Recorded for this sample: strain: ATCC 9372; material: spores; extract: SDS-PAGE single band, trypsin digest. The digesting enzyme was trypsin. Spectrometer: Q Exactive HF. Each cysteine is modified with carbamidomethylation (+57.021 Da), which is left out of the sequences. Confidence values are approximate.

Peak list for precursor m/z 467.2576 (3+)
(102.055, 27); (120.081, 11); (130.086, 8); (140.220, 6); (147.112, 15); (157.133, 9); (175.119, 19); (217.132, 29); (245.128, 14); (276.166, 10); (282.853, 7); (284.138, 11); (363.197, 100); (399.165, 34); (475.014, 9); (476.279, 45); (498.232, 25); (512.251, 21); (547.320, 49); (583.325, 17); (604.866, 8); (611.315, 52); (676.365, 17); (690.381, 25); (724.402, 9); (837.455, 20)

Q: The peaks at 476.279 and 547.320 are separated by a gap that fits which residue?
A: A gap of 71.041 fits alanine (A), residue mass 71.037.

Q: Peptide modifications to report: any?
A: No modifications to list.

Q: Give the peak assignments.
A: 175.119 -> y1; 276.166 -> y2; 363.197 -> y3; 476.279 -> y4; 547.320 -> y5; 676.365 -> y6; 512.251 -> b4; 611.315 -> b5; 724.402 -> b6; 583.325 -> a5; 284.138 -> int PW; 399.165 -> int PWD; 498.232 -> int PWDV; 102.055 -> Imm-E

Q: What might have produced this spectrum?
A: IPWDVLEAISTR (prob. 99%)

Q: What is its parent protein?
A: GMP synthase [glutamine-hydrolyzing] (guaA, A0ABN3Z535), residues 476 to 487.

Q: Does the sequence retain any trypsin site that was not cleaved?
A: Zero missed sites.

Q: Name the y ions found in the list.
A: y1, y2, y3, y4, y5 and y6.